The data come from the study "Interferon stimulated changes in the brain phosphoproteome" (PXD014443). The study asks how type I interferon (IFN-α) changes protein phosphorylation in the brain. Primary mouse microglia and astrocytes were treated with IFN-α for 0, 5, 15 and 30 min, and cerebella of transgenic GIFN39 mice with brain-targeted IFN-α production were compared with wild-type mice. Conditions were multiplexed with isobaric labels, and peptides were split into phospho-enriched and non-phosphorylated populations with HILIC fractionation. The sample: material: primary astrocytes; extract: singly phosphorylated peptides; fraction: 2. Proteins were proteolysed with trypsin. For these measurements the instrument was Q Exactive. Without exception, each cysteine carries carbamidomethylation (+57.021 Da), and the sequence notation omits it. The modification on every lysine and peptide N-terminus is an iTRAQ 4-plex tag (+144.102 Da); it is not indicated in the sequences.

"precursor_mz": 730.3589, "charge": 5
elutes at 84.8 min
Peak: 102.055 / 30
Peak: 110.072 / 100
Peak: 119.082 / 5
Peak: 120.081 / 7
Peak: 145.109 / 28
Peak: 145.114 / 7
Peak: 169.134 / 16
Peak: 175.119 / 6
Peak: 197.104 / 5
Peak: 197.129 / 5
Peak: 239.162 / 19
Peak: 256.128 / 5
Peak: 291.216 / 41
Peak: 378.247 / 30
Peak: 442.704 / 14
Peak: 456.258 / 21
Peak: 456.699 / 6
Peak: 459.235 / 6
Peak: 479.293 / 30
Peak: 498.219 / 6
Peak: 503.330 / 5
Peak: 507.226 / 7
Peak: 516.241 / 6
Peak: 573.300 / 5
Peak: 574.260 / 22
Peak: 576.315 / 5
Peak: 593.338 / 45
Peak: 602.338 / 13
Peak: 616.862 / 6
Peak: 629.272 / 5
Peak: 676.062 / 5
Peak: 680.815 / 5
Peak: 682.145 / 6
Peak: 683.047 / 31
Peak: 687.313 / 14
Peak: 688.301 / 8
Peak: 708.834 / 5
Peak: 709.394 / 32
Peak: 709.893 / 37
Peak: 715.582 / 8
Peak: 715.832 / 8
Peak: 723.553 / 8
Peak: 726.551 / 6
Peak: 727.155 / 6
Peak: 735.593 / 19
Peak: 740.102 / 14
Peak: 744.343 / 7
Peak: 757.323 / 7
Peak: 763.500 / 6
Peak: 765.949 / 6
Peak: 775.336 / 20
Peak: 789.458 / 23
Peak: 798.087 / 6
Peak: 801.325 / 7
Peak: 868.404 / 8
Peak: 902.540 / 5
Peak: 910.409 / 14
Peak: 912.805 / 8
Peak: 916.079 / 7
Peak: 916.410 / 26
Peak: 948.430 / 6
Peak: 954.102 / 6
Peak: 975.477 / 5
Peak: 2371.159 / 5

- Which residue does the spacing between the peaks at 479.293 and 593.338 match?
  Delta = 114.045; match: asparagine (N) (residue mass 114.043).

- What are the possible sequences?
  QGEDNSHTQDTEDLEKDTREELPVNTSK
Estimated confidence: 99%
Alternative assignments: none found

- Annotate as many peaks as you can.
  {"102.06": "immonium E", "110.07": "immonium H", "145.11": "tag ion", "169.13": "int(PV-CO)", "197.13": "int(PV)", "291.22": "y1", "378.25": "y2", "456.70": "b7++", "459.24": "b3", "479.29": "y3", "498.22": "b8-H2O++", "507.23": "b8++", "516.24": "int(TREE)", "574.26": "b4", "576.32": "y4-NH3", "593.34": "y4", "602.34": "y13+++", "683.05": "y15+++", "688.30": "b5", "709.39": "y11++", "709.89": "y11++ isotope", "744.34": "b17+++", "757.32": "b6-H2O", "775.34": "b6", "789.46": "y6", "798.09": "y18+++", "801.33": "b13++", "902.54": "y7", "912.81": "y21+++", "916.08": "b21+++"}

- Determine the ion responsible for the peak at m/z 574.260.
  The ion at m/z 574.260 is b4, corresponding to the first 4 residues (QGED), charge 1+.

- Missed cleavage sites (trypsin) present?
  It contains 2, located after K16 and R19.